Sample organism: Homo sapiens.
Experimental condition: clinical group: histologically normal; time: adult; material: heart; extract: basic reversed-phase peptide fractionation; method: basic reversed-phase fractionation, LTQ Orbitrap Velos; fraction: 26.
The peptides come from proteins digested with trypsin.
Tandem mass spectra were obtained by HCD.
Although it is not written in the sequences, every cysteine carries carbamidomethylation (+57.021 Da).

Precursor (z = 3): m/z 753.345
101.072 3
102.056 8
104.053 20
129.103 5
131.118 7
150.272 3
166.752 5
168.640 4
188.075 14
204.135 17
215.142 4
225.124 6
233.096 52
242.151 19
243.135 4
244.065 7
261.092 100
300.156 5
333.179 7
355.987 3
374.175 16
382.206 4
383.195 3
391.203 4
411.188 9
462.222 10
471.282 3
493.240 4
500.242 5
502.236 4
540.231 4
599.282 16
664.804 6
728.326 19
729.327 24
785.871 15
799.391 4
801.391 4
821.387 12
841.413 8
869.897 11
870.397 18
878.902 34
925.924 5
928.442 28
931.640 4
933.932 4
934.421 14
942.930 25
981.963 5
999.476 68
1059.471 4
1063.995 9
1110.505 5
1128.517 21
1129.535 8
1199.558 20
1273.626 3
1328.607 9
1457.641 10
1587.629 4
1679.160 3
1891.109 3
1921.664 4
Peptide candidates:
#1 (ac)-SELQTSLEEAEASLEHEEGK - favoured
#2 (ac)-SLEQTSLEEAEASLEHEEGK - outside chance
The peaks leave doubt about the order of one residue pair.
Observed mass: 2257.013 Da
Annotated peaks, assuming the first: 101.07 imm. Q; 102.06 a1; 129.10 y1-18; 204.14 y2; 333.18 y3; 462.22 y4; 500.24 b4; 599.28 y5; 664.80 y12^2; 728.33 y6; 729.33 y13^2; 785.87 y14^2; 841.41 y7; 928.44 y8; 999.48 y9; 1110.51 y10-18; 1128.52 y10; 1199.56 y11; 1328.61 y12; 1457.64 y13